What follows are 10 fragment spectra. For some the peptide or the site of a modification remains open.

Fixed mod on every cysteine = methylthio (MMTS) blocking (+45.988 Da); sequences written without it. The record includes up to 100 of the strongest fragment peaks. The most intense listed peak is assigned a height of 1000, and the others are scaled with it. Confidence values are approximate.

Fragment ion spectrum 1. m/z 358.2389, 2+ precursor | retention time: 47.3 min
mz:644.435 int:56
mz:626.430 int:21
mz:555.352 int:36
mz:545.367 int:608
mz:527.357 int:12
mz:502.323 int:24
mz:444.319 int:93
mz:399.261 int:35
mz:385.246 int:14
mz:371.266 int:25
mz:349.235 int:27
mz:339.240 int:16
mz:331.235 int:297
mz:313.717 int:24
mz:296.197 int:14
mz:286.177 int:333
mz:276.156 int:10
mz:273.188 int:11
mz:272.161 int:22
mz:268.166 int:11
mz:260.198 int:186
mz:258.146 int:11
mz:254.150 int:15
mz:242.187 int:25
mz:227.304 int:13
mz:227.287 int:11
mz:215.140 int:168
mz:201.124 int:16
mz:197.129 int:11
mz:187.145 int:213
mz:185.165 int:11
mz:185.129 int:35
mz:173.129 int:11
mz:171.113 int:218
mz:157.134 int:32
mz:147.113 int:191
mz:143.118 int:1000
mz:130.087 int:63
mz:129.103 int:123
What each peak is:
y(1) 147.113
y(2) 260.198
y(3) 331.235
y(4) 444.319
y(5) 545.367
y(5)^2+ 273.188
y(6) 644.435
b(2) 171.113
b(3) 272.161
b(4) 385.246
y(1)-H2O 129.103
y(1)-NH3 130.087
y(2)-H2O 242.187
y(5)-H2O 527.357
y(6)-H2O 626.430
y(6)-H2O^2+ 313.717
b(3)-H2O 254.150
a(2) 143.118
prec-H2O^2+ 349.235
IA-CO internal 157.134
VT-CO internal 173.129
IA internal 185.129
TI-CO internal 187.145
TI-H2O internal 197.129
VT internal 201.124
TI internal 215.140
TIA-H2O internal 268.166
TIA internal 286.177
TIAL internal 399.261
Likeliest peptide: AVTIALK
Conf.: 0.95
PTMs: none
Theoretical neutral mass: 714.4640 Da
Precursor mass error: -1.0 ppm
Cleavages seen: 6 of 6
Neutral mass: 714.463 Da

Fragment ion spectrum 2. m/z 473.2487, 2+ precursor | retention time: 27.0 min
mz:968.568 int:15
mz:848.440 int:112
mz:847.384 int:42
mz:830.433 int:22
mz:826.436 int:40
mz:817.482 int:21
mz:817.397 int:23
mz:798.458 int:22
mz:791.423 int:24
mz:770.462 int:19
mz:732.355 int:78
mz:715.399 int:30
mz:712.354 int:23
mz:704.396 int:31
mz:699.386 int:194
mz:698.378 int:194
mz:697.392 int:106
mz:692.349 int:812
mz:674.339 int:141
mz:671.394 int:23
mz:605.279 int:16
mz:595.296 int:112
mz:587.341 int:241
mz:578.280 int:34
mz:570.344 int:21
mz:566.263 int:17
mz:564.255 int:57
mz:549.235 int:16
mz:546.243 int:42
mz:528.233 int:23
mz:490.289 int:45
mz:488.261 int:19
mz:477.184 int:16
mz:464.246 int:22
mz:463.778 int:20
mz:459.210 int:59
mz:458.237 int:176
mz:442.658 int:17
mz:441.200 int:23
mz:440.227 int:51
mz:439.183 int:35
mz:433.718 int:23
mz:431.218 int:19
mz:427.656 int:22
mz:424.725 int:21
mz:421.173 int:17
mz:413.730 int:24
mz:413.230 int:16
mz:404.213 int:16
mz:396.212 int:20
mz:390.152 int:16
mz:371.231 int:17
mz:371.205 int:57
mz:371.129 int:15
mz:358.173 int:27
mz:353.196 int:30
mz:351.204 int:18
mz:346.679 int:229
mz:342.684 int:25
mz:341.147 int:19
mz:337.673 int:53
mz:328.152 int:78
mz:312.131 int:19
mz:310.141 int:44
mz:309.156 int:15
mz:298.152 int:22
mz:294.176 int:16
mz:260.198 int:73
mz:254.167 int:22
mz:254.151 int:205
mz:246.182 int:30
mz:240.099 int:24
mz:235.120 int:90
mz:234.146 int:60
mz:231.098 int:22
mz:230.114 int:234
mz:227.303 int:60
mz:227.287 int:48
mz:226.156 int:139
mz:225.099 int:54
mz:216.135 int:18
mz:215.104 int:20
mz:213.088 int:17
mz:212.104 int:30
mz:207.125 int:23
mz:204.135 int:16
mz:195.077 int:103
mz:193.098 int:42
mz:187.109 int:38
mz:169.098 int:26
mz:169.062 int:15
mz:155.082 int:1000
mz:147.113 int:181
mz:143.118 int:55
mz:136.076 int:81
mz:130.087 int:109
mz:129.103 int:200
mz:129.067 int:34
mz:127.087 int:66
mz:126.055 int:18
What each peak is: no ion series assigned
Likeliest peptide: unidentified
Neutral mass: 944.483 Da

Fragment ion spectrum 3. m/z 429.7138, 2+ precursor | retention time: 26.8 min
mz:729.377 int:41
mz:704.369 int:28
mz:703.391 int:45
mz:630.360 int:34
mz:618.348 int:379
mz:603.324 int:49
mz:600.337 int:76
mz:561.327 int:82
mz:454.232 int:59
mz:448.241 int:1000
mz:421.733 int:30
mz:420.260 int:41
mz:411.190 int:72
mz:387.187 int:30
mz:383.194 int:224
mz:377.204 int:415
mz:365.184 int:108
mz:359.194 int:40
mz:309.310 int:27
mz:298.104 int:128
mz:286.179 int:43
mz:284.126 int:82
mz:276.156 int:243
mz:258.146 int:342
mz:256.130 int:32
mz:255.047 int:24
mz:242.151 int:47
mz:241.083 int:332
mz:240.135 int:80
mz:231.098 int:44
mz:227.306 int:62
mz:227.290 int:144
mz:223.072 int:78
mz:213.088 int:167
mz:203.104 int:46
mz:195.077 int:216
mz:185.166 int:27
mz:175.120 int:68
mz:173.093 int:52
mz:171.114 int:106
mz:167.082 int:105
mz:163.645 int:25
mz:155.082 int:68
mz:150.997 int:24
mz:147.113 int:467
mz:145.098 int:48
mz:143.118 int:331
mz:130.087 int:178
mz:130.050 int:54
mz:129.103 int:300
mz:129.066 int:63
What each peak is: no ion series assigned
Likeliest peptide: unidentified
Neutral mass: 857.413 Da

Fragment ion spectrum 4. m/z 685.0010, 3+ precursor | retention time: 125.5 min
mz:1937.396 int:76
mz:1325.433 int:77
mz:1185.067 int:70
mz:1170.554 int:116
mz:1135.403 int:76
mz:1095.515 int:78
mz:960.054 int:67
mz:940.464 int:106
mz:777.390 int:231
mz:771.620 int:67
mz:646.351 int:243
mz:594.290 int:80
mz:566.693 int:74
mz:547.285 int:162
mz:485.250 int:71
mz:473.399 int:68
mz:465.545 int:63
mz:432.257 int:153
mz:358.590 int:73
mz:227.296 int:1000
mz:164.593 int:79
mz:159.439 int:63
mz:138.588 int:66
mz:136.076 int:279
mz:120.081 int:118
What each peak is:
y(4) 432.257
y(5) 547.285
y(6) 646.351
y(7) 777.390
y(8) 940.464
y(10) 1170.554
b(7)-H2O 594.290
b(12)-H2O 1095.515
imm Y 136.076
Likeliest peptide: DGPGATLATVTEYMVDGSLR
Conf.: 0.90
PTMs: none
Theoretical neutral mass: 2051.9834 Da
Precursor mass error: -1.1 ppm
Cleavages seen: 6 of 19
Neutral mass: 2051.981 Da

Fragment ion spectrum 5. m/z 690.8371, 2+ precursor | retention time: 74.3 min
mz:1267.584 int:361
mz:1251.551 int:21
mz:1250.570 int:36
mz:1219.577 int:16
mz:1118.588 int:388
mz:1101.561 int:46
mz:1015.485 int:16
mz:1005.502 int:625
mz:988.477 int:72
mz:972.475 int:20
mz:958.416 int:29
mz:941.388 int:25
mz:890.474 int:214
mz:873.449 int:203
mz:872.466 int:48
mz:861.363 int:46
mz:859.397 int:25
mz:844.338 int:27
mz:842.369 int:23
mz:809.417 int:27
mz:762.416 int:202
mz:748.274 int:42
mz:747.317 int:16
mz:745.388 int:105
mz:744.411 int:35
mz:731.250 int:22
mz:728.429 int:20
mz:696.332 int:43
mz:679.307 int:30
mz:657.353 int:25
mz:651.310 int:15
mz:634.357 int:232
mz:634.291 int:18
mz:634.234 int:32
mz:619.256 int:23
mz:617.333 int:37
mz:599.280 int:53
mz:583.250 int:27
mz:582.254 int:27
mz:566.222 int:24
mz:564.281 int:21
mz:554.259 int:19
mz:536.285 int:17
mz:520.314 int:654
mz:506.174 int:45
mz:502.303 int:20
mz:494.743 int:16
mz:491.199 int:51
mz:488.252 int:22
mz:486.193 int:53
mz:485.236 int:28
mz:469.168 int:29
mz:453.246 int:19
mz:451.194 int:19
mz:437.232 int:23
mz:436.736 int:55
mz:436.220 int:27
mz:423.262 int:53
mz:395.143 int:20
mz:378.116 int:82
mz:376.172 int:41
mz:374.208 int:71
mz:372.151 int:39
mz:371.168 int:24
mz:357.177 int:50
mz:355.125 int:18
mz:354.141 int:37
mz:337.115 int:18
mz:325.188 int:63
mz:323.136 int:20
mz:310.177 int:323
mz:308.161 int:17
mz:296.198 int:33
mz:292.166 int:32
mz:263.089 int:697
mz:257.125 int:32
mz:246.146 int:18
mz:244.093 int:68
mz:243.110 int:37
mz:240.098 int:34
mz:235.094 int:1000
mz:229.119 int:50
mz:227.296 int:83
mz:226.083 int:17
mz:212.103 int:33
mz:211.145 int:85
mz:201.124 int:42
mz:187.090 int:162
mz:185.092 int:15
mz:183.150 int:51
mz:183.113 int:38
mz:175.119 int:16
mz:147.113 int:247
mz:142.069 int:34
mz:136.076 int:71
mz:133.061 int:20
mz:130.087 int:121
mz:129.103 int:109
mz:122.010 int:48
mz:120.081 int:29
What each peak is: no ion series assigned
Likeliest peptide: no peptide assigned
Neutral mass: 1379.660 Da

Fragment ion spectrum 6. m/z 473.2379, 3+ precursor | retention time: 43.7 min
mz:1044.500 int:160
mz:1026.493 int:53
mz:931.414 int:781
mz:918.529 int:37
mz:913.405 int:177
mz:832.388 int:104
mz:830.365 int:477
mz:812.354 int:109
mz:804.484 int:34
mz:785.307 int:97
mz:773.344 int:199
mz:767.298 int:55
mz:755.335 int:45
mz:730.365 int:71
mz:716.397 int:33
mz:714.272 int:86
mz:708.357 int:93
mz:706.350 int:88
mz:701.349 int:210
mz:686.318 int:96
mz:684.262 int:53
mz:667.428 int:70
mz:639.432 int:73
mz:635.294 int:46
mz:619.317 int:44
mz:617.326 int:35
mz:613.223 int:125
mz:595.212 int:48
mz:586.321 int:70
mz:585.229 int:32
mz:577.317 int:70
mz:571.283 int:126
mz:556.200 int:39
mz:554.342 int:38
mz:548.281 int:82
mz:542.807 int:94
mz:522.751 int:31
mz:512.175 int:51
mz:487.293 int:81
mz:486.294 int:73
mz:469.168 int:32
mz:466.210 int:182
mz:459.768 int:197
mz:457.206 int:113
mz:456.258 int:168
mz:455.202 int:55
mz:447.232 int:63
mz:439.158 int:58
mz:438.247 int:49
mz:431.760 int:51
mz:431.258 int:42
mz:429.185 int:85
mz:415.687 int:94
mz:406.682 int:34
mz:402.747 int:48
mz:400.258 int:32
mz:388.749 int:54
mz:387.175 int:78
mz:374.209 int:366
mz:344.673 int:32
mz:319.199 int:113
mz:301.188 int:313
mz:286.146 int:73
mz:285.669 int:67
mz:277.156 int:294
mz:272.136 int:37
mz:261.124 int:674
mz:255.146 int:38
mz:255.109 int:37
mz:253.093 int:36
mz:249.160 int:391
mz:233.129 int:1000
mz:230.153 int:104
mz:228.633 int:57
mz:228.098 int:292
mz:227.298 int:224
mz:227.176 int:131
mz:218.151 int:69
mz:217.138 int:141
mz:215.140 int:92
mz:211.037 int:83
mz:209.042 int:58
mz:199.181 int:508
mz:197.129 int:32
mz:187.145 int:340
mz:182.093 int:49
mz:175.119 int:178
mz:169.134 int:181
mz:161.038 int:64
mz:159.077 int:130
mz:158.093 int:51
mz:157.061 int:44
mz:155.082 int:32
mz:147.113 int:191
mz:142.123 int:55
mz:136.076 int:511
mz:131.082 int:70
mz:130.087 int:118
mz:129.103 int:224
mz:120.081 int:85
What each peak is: no ion series assigned
Likeliest peptide: none found
Neutral mass: 1416.692 Da

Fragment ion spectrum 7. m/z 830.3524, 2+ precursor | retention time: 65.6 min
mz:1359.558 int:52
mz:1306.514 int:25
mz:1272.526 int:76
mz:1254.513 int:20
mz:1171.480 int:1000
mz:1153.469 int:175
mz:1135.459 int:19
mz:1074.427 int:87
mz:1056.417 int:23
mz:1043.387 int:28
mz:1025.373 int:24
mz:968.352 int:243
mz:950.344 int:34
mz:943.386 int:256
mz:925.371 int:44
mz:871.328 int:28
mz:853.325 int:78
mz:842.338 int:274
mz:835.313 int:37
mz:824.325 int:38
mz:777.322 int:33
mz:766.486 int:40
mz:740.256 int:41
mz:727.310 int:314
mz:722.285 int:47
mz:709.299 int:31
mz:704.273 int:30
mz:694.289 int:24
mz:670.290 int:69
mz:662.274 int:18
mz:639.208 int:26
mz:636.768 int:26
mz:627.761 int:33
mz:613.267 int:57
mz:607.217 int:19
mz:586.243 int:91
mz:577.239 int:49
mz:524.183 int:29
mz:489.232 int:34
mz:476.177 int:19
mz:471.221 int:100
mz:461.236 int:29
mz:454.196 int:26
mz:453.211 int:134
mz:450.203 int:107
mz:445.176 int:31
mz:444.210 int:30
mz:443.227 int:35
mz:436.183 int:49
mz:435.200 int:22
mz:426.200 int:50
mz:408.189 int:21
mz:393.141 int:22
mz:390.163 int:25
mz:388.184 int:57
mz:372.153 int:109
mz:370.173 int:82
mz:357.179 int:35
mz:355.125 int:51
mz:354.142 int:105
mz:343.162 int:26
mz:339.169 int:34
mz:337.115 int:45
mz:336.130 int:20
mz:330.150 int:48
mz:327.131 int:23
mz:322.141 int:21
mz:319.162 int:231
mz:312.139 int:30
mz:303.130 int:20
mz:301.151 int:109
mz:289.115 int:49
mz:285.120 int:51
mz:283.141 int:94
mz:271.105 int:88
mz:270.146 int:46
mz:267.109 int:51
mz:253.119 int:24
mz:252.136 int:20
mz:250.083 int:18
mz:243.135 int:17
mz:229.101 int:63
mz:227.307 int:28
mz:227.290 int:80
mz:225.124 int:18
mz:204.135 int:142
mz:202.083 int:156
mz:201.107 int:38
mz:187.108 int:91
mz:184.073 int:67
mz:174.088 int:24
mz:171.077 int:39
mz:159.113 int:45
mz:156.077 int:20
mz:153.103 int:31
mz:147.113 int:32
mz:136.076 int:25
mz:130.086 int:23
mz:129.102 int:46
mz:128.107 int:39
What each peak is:
y(1) 147.113
y(2) 204.135
y(3) 319.162
b(4) 357.179
b(5) 471.221
y(1)-H2O 129.102
y(1)-NH3 130.086
y(2)-NH3 187.108
y(3)-H2O 301.151
y(11)-H2O 1171.480
y(11)-H2O^2+ 586.243
b(4)-H2O 339.169
b(5)-H2O 453.211
b(5)-NH3 454.196
a(5) 443.227
Likeliest peptide: ADIGNEDDIEPDGDGK
Conf.: 0.60
Alternative assignments: something unlisted, probability 0.40
Neutral mass: 1658.690 Da

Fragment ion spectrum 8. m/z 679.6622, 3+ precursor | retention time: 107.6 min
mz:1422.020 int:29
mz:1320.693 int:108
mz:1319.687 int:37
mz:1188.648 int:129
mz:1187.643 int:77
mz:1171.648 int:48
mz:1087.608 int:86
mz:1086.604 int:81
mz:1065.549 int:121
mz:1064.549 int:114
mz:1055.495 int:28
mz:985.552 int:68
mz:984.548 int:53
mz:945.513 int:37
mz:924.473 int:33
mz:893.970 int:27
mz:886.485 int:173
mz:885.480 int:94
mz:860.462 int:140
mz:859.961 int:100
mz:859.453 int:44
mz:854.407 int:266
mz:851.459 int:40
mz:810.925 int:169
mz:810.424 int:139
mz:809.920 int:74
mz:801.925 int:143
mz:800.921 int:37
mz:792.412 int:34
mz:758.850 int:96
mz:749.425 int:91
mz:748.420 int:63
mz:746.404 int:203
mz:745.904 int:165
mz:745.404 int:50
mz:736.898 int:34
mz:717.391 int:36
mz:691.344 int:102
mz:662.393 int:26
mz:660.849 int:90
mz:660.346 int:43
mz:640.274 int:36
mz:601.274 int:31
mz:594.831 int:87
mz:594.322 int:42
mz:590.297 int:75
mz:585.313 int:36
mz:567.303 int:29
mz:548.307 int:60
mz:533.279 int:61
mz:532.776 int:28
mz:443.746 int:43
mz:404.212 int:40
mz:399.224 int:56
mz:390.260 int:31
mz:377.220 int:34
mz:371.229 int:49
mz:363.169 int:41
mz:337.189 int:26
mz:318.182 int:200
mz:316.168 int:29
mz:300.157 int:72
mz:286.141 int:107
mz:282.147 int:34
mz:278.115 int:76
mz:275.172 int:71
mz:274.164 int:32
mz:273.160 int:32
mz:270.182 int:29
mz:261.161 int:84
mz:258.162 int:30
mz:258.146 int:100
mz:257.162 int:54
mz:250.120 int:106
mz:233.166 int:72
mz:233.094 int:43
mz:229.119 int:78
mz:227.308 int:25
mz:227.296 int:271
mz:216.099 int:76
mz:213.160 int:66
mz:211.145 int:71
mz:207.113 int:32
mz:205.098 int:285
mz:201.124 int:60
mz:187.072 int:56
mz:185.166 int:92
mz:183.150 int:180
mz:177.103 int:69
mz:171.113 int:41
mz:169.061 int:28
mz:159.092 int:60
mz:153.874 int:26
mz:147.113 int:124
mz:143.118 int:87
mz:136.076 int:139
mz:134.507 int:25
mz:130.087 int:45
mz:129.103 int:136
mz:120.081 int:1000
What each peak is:
y(1) 147.113
y(3) 404.212
y(4) 590.297
y(5) 691.344
y(6) 854.407
y(8) 1064.549
y(8)^2+ 532.776
b(2) 278.115
b(5) 640.274
y(1)-H2O 129.103
y(1)-NH3 130.087
y(2)-H2O 258.146
a(2) 250.120
SQF internal 363.169
imm F 120.081
imm Y 136.076
imm W 159.092
y(8) iso1 1065.549
Likeliest peptide: NYSQFVSFPIYTWQEK
Conf.: 0.90
Alternative assignments: NYSQFVSFPIYTWEQK, probability 0.05
PTMs: none
Theoretical neutral mass: 2035.9680 Da
Precursor mass error: -1.6 ppm
Cleavages seen: 8 of 15
Neutral mass: 2035.965 Da

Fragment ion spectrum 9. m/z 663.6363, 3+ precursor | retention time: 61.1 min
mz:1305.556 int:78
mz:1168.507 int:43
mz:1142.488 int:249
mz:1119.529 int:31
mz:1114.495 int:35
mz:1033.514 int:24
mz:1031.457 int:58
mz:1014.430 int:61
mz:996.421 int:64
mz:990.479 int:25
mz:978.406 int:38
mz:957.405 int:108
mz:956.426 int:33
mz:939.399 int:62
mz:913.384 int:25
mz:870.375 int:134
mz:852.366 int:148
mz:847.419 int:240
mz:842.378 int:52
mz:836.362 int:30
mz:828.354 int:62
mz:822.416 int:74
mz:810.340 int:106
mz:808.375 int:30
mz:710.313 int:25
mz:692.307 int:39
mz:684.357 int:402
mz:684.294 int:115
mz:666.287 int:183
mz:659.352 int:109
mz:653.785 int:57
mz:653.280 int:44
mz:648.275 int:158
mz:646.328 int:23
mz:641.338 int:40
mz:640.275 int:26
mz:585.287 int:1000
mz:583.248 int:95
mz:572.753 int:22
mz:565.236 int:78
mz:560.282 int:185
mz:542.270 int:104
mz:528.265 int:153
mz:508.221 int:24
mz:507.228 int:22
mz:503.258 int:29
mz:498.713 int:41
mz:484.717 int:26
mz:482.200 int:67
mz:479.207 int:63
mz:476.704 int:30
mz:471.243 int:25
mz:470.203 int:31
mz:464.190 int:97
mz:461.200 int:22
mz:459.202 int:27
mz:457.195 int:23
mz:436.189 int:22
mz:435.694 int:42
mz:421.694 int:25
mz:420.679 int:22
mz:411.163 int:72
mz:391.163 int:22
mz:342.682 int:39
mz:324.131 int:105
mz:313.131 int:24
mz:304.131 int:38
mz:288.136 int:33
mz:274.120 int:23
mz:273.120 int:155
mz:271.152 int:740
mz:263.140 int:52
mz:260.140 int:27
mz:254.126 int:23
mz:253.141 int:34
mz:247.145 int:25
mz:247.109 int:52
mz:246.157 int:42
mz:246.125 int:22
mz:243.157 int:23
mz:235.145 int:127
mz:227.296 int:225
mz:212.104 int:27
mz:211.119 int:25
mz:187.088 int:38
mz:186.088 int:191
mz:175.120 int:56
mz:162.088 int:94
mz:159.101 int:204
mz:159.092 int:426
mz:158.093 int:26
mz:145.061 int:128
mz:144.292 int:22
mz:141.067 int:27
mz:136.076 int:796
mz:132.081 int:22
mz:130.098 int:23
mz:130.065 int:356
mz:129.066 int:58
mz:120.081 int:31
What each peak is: no ion series assigned
Likeliest peptide: unidentified
Neutral mass: 1987.887 Da

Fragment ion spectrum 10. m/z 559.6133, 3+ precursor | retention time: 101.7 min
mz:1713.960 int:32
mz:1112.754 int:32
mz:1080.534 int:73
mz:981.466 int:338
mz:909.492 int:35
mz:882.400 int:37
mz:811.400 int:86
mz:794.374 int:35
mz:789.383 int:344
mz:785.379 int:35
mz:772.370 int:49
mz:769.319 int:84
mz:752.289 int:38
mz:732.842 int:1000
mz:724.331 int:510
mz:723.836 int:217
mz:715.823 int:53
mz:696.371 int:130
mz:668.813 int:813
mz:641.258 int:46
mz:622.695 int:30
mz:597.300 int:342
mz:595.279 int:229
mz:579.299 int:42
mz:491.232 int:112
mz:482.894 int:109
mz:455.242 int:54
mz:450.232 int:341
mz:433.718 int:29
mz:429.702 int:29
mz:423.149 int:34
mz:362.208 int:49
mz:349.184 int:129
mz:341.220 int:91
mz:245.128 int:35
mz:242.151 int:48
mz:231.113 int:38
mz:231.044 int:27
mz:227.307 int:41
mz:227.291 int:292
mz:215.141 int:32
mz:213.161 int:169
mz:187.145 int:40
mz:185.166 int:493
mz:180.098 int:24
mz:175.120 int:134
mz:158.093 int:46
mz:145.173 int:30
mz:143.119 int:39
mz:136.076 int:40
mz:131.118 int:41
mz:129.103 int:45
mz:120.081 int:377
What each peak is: no ion series assigned
Likeliest peptide: no reliable match
Neutral mass: 1675.818 Da

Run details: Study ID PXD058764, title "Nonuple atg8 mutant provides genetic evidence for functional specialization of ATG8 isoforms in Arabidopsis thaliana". The sample material stems from Arabidopsis thaliana. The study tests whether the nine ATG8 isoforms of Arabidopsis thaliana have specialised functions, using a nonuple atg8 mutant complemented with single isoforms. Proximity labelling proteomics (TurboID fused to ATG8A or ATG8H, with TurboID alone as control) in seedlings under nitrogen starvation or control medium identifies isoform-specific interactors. Digestion protease: trypsin. Precursors were fragmented using HCD; instrument: Orbitrap Exploris 480.